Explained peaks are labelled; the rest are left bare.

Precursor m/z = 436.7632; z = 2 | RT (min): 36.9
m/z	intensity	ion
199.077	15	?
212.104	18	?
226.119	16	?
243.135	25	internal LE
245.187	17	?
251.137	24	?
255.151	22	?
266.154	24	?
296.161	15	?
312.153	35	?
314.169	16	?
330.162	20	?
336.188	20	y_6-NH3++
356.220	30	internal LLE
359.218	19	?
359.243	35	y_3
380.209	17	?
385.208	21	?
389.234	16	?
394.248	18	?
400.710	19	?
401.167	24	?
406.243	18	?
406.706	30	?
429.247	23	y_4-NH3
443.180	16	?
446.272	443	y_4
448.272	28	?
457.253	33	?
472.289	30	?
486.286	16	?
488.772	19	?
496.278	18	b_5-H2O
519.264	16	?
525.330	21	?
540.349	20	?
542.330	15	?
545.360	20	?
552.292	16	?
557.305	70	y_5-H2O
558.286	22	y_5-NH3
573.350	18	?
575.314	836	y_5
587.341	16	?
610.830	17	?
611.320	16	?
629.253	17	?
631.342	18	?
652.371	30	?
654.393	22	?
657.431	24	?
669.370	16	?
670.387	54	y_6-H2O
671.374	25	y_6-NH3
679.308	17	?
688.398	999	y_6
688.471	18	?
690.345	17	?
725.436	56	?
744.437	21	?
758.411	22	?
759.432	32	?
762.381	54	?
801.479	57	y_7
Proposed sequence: ALLESIAR
Chance of being right: 99%
Mass error: -1.0 ppm
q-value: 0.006
Source protein: Enoyl-[acyl-carrier-protein] reductase [NADH] (CE91St7_23240, A0A076ISS5)
Protein's organism: Phocaeicola dorei
Precursor neutral mass: 871.512 Da
Order not fixed by the main ion series: I6-R8

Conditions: The biological source of the sample is Phocaeicola dorei CL02T00C15. Proteolysis was carried out with trypsin. What were the spectra measured on? timsTOF Pro.